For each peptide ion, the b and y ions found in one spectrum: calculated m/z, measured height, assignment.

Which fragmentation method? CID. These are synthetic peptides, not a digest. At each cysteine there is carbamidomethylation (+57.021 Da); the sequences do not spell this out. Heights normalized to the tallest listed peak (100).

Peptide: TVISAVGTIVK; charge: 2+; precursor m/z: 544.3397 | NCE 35
201.12	43	b2
246.18	8	y2
259.17	2	y5++
314.21	14	b3
344.22	4	y7++
359.27	11	y3
387.74	9	y8++
401.24	19	b4
444.28	96	y9++
460.31	9	y4
472.28	18	b5
517.33	92	y5
571.34	16	b6
616.40	42	y6
628.37	6	b7
687.44	53	y7
729.41	7	b8
774.47	82	y8
842.50	28	b9
887.56	100	y9
941.57	51	b10
986.62	1	y10

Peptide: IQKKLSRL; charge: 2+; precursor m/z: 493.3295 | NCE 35
242.15	41	b2
288.20	3	y2
306.22	1	b5++
308.71	1	y5++
349.73	1	b6++
370.24	6	b3
372.76	43	y6++
375.24	22	y3
427.78	84	b7++
436.79	100	y7++
488.32	43	y4
498.34	1	b4
611.42	7	b5
616.41	85	y5
698.46	1	b6
744.51	97	y6
854.56	1	b7
872.57	2	y7

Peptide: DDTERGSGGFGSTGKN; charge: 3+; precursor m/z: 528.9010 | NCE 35
210.12	1	y4++
231.06	11	b2
253.63	2	y5++
261.16	2	y2
282.14	3	y6++
309.13	1	b5++
318.18	19	y3
332.11	3	b3
355.68	16	y7++
381.16	6	b7++
384.19	6	y8++
409.67	3	b8++
412.70	9	y9++
419.22	22	y4
438.18	13	b9++
456.21	2	y10++
461.15	2	b4
484.73	16	y11++
506.26	25	y5
511.71	62	b10++
540.22	13	b11++
563.28	81	y6
583.74	16	b12++
617.25	8	b5
627.30	17	y13++
634.26	14	b13++
662.77	3	b14++
674.27	3	b6
677.82	65	y14++
710.35	8	y7
726.82	100	b15++
735.33	2	y15++
761.31	7	b7
767.37	3	y8
818.33	6	b8
824.39	3	y9
875.35	14	b9
911.42	1	y10
968.44	1	y11
1022.42	6	b10
1079.44	2	b11
1166.47	1	b12
1267.52	2	b13
1324.54	1	b14

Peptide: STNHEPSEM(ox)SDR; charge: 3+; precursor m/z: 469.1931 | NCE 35
175.12	12	y1
189.09	14	b2
189.09	14	y3++
262.61	17	y4++
285.12	3	b5++
290.15	8	y2
327.13	11	y5++
333.65	10	b6++
370.65	3	y6++
377.16	82	b7++
377.18	82	y3
419.17	47	y7++
440.19	7	b4
441.68	93	b8++
483.70	7	y8++
515.20	33	b9++
524.21	91	y4
552.22	7	y9++
558.72	5	b10++
569.23	38	b5
609.25	100	y10++
616.23	13	b11++
653.26	33	y5
659.77	11	y11++
666.28	10	b6
740.29	10	y6
753.32	13	b7
837.34	4	y7
882.36	10	b8
966.38	1	y8
1029.39	1	b9

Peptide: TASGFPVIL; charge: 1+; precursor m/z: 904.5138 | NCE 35
317.15	1	b4
344.25	1	y3
441.31	100	y4
464.21	7	b5
561.27	3	b6
588.38	5	y5
645.40	4	y6
660.34	34	b7
732.43	14	y7
773.42	69	b8
803.47	1	y8

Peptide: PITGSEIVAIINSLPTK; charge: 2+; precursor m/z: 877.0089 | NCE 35
248.16	1	y2
312.19	6	b3
345.21	61	y3
369.21	5	b4
443.27	2	y8++
456.25	6	b5
458.30	22	y4
528.33	1	y10++
545.33	12	y5
585.29	24	b6
649.39	1	y12++
659.37	51	y6
698.37	41	b7
721.42	1	y14++
772.46	81	y7
797.44	46	b8
828.48	1	y16++
868.48	26	b9
885.54	42	y8
956.58	100	y9
981.56	41	b10
1055.65	93	y10
1094.65	26	b11
1168.73	40	y11
1208.69	8	b12
1295.72	19	b13
1297.77	20	y12
1384.80	8	y13
1408.80	19	b14
1441.83	14	y14
1505.86	1	b15
1542.87	28	y15
1606.91	2	b16
1655.96	1	y16

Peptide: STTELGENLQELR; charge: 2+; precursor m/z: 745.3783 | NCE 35
288.20	28	y2
290.13	2	b3
417.25	56	y3
419.18	19	b4
451.24	2	y7++
532.26	25	b5
536.29	9	y9++
545.30	53	y4
589.28	7	b6
600.81	3	y10++
658.39	20	y5
718.33	24	b7
772.43	37	y6
832.37	6	b8
901.47	21	y7
945.45	22	b9
958.50	100	y8
1071.58	22	y9
1073.51	39	b10
1200.62	3	y10
1202.55	11	b11
1301.67	1	y11
1315.64	5	b12

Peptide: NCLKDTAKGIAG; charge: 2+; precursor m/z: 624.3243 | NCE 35
258.66	1	y6++
260.16	2	y3
275.08	51	b2
309.18	1	y7++
317.18	8	y4
388.16	38	b3
402.19	1	b7++
445.28	19	y5
466.24	12	b8++
487.29	5	y10++
494.75	28	b9++
516.26	17	b4
516.31	17	y6
551.29	100	b10++
567.30	16	y11++
586.81	86	b11++
617.36	14	y7
631.29	12	b5
732.33	59	b6
732.39	59	y8
803.37	40	b7
860.48	45	y9
931.47	33	b8
973.57	31	y10
988.49	7	b9
1101.57	5	b10
1133.60	1	y11
1172.61	1	b11

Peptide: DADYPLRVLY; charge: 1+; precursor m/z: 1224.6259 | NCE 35
394.23	1	y3
465.16	1	b4
550.33	1	y4
562.21	1	b5
663.42	1	y5
675.30	1	b6
760.47	10	y6
831.40	2	b7
923.53	100	y7
930.47	1	b8
1038.56	2	y8
1043.55	3	b9
1109.60	29	y9

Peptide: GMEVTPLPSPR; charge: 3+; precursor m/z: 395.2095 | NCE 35
175.12	4	y1
189.07	31	b2
228.63	20	y4++
272.17	7	y2
285.17	2	y5++
318.11	22	b3
333.70	21	y6++
359.20	9	y3
384.22	25	y7++
417.18	14	b4
433.76	10	y8++
456.26	100	y4
498.28	80	y9++
518.23	8	b5
569.34	1	y5
615.28	41	b6
666.39	3	y6
728.36	11	b7
767.44	1	y7

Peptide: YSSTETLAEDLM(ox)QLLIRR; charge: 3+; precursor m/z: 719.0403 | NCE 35
251.10	20	b2
331.22	1	y2
338.13	1	b3
399.77	1	y6++
439.18	2	b4
444.30	1	y3
473.29	1	y7++
529.83	7	y8++
557.39	1	y4
568.22	7	b5
651.86	11	y10++
669.27	3	b6
670.47	4	y5
687.38	78	y11++
743.92	33	y12++
782.36	3	b7
794.45	100	y13++
798.53	1	y6
853.39	3	b8
858.97	54	y14++
909.49	53	y15++
945.57	10	y7
982.44	1	b9
991.00	1	b17++
1058.65	1	y8
1097.46	1	b10
1173.68	1	y9
1210.55	1	b11

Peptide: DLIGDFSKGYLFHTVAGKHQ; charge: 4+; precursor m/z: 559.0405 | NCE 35
180.77	1	y5+++
229.12	100	b2
235.13	1	y4++
270.65	1	y5++
284.14	3	y2
320.18	1	y6++
342.18	31	y9+++
342.20	31	b3
379.88	2	y10+++
399.22	2	b4
412.23	1	y3
434.23	2	y11+++
439.24	4	y8++
453.24	2	y12+++
467.24	1	b9++
469.25	4	y4
495.94	2	y13+++
498.59	1	b13+++
512.77	12	y9++
514.25	4	b5
524.95	4	y14+++
532.27	3	b14+++
540.29	19	y5
548.77	2	b10++
565.29	1	b15+++
569.31	10	y10++
588.97	1	b16+++
605.31	3	b11++
639.36	2	y6
650.68	3	b18+++
650.84	3	y11++
661.32	2	b6
679.35	18	y12++
696.36	4	b19+++
706.71	2	y19+++
740.40	2	y7
743.40	1	y13++
747.37	1	b13++
748.35	1	b7
797.90	1	b14++
847.43	1	b15++
860.45	1	y15++
876.45	1	b8
877.46	1	y8
911.46	1	b17++
933.47	1	b9
975.51	1	b18++
1024.53	1	y9
1059.56	1	y19++
1096.53	1	b10
1137.62	1	y10
1357.70	1	y12

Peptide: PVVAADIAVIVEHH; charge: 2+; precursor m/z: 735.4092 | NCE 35
293.14	5	y2
296.20	26	b3
367.23	11	b4
422.18	31	y3
438.27	6	b5
521.25	87	y4
552.30	5	y10++
553.30	47	b6
634.33	52	y5
637.35	88	y12++
657.87	48	b13++
666.38	69	b7
804.44	100	y7
836.49	66	b9
917.52	27	y8
949.57	60	b10
1032.55	64	y9
1048.64	13	b11
1103.58	96	y10
1174.62	19	y11
1177.68	9	b12
1273.69	24	y12
1314.74	18	b13